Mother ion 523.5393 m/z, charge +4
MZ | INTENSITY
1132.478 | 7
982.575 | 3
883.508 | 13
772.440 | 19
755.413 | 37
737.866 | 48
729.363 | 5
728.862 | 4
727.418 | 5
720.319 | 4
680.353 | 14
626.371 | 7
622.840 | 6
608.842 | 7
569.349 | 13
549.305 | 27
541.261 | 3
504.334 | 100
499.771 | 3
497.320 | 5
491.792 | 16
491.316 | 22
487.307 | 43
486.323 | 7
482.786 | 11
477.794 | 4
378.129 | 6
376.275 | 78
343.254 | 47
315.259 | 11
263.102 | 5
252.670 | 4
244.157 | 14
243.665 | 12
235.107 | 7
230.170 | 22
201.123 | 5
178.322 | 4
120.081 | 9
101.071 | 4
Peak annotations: 376.275 (y1 +K(tmt)), 504.334 (y2 +Q), 252.670 (y2^2+), 883.508 (b6), 982.575 (b7 +V), 491.792 (b7^2+), 549.305 (b8^2+ +D), 622.840 (b9^2+ +F), 680.353 (b10^2+ +D), 737.866 (b11^2+ +D), 486.323 (y2-H2O), 487.307 (y2-NH3), 244.157 (y2-NH3^2+), 482.786 (b7-H2O^2+), 728.862 (b11-H2O^2+), 235.107 (int. DF-CO), 263.102 (int. DF), 378.129 (int. DFD), 101.071 (immonium Q), 120.081 (immonium F), 230.170 (cleaved tag), 729.363 (b11-H2O^2+ isotope)
Sequence: IPEGEK(tmt)VDFDDIQK(tmt), confident, 99%
Explained intensity: 67%
Bond coverage: 8 of 13
From protein: Troponin T, fast skeletal muscle (Tnnt3, Q9QZ47)
Species: Mus musculus
Measured neutral mass: 2090.128 Da

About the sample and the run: The sample was taken from Mus musculus. The sample: strain: C57BL/6J; material: quadriceps muscle; extract: TiO2 phosphopeptide enrichment (acetyl-lysine flow-through); sex: female; mixed groups: young, aged, aged + Corylin, pooled reference. Digestion protease: trypsin. Source instrument: Orbitrap Fusion Lumos.